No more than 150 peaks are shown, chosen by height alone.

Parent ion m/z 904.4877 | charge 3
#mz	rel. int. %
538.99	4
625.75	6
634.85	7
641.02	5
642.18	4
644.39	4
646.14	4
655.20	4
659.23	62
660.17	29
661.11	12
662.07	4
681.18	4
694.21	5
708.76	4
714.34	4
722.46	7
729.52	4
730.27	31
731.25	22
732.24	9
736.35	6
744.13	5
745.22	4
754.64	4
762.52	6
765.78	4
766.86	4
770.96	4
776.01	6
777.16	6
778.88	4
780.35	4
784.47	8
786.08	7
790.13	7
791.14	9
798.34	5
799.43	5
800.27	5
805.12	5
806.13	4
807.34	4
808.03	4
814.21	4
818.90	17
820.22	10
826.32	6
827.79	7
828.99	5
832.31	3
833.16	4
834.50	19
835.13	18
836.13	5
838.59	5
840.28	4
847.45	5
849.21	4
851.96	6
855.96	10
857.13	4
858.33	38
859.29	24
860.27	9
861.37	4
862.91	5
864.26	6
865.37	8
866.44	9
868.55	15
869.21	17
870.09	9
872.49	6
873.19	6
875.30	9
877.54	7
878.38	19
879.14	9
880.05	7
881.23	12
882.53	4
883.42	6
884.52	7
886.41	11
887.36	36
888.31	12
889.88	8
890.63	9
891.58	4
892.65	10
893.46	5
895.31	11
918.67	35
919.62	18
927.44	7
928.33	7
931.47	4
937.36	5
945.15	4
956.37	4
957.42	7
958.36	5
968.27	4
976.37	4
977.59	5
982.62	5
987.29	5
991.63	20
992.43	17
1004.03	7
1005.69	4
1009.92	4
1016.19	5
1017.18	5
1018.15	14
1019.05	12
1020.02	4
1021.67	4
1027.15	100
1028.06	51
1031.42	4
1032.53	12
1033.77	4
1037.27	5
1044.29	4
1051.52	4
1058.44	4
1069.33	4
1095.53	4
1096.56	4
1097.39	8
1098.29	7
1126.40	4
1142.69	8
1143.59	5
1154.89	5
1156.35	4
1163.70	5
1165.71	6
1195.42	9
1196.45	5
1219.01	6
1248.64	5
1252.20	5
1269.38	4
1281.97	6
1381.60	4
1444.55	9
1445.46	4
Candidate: VVSNFIAQAIRDEPLTVQAPGTQTR
Confidence in the match: fair
Also possible: VVSNFIAQALRDEPLTVQAPGTQTR (speculative)
Measured neutral mass: 2710.441 Da
Peak identities (first sequence):
- 659.23: y6
- 730.27: y7
- 858.33: y8
- 957.42: y9
- 1058.44: y10
- 835.13: y15++
- 878.38: b16++
- 991.63: b18++
- 1027.15: b19++
- 1018.15: b19-H2O++ or y19-NH3++
- 958.36: y9 isotope

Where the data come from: Digestion was done with trypsin. Peptide fragmentation: CID. Low-resolution MS/MS; allow 0.5 m/z on fragment masses.